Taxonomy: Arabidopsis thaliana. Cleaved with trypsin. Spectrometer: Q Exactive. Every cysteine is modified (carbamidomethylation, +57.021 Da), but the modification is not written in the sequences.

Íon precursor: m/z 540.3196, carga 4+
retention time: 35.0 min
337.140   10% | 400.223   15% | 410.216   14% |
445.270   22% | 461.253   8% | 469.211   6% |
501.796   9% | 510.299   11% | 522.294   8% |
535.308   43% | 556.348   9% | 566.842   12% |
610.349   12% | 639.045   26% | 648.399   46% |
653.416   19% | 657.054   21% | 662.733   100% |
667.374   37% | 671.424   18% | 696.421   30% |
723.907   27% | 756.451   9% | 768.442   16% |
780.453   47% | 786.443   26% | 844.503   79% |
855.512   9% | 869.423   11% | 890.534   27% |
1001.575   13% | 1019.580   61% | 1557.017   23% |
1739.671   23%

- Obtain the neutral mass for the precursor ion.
  Take the m/z, subtract 1.00728, multiply what remains by 4, and you get 2157.249 Da.

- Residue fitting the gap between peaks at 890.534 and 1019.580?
  The gap equals 129.046 and corresponds to glutamate (E), which has a residue mass of 129.043.

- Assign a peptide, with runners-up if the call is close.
  ATANIKLLNSIENKITLSSK (almost certain, 99%)

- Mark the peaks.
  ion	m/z
y(18)^3+	662.733
y(15)^2+	844.503
y(9)	1019.580
y(14)^2+	780.453
y(6)	648.399
y(5)	535.308
y(12)^2+	667.374
y(19)^3+	696.421
y(13)^2+	723.907
y(8)	890.534
y(17)^3+	639.045
internal TANI	400.223
y(9)-18	1001.575
y(11)^2+	610.349
y(10)^2+	566.842
y(9)^2+	510.299

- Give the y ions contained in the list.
  y5, y6, y8, y9, y10, y11, y12, y13, y14, y15, y17, y18 and y19.

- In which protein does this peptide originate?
  Probable plastid-lipid-associated protein 9, chloroplastic (PAP9, Q9M2P7), residues 175 to 194; the same sequence is also encoded elsewhere (other genes: 2).

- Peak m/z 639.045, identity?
  For m/z 639.045, the assignment is y(17)^3+: the last 17 residues (NIKLLNSIENKITLSSK), charge 3+.